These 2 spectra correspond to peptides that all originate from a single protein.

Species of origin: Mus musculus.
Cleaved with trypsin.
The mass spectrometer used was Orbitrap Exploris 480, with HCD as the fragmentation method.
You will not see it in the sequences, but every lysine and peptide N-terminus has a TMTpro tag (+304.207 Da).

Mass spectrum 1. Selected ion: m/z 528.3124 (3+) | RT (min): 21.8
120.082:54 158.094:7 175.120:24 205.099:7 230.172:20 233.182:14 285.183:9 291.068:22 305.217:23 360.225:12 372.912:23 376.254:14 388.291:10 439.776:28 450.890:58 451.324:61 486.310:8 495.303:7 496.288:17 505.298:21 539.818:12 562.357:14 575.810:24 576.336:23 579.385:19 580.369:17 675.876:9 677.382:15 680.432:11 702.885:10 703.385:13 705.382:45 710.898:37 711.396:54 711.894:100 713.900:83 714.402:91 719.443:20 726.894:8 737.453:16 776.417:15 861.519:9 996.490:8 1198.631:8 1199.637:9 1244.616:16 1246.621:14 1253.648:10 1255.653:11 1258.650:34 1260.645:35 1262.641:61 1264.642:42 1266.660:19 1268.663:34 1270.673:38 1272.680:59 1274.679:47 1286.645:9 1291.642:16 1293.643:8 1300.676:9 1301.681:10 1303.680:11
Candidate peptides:
- AEAEAAREK | secure, 99%
Fragment annotation:
ion	m/z
y1	451.324
y2	580.369
y5++	439.776
y7++	539.818
b1	376.254
b2	505.298
b3	576.336
b4	705.382
b5	776.417
y2-H2O	562.357
y3-NH3	719.443
y3-NH3++	360.225
y5-NH3	861.519
a4	677.382
cleaved tag	305.217

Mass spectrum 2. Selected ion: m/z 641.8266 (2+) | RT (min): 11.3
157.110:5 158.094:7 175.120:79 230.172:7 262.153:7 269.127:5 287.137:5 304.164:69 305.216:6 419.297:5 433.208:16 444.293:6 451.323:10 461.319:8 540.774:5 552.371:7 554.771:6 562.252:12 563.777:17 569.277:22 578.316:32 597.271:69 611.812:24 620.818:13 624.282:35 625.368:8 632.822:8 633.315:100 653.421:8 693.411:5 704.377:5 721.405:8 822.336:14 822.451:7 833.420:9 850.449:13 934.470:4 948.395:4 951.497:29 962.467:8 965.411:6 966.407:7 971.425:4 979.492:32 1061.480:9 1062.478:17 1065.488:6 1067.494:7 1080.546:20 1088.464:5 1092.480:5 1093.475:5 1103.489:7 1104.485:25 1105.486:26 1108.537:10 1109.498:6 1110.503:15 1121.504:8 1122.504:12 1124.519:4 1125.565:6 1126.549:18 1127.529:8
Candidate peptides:
- RMEEEER | secure, 98%
Fragment annotation:
ion	m/z
y1	175.120
y2	304.164
y3	433.208
y4	562.252
y6	822.336
b1	461.319
b3	721.405
b4	850.449
b5	979.492
b6	1108.537
b6++	554.771
y1-H2O	157.110
y1-NH3	158.094
y2-NH3	287.137
b3-NH3	704.377
b4-NH3	833.420
b5-NH3	962.467
a3	693.411
a4	822.451
a5	951.497
a6	1080.546
precursor-H2O++	632.822
precursor-NH3++	633.315
cleaved tag	305.216

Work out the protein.
Plectin (Plec, Q9QXS1).